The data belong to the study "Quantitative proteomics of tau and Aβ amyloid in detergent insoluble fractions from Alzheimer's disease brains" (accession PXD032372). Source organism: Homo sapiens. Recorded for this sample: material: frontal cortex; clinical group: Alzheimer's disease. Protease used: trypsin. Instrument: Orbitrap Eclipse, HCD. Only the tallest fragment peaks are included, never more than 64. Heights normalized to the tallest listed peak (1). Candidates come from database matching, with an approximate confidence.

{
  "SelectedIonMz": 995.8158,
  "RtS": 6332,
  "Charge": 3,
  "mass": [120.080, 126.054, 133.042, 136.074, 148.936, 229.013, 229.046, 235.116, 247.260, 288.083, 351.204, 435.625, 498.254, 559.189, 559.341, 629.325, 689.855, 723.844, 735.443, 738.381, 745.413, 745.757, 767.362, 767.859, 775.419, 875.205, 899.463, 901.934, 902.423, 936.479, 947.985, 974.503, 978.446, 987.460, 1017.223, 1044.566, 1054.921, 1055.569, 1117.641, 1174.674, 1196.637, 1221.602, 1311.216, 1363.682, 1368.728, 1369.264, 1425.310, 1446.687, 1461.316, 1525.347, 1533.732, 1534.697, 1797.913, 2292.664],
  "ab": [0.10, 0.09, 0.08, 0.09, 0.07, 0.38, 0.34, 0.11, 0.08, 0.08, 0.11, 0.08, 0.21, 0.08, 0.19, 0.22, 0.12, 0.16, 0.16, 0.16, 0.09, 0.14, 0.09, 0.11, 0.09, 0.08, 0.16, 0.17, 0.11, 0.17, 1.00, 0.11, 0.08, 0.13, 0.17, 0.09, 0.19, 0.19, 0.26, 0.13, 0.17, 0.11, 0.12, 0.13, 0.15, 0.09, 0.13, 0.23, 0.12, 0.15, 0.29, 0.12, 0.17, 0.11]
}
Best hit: [Gln->pyro-Glu]-QVSVTNDGSQLGALVSPEC[Carbamidomethyl]GDLSEPTTLK (low, 60%)
Peaks accounted for:
mz,ion
1533.732,y14+
1446.687,y13+
498.254,b5+
559.341,y5+
723.844,y13++
767.859,y14++ M+1
767.362,y14++
775.419,y7+
133.042,C(cam) immonium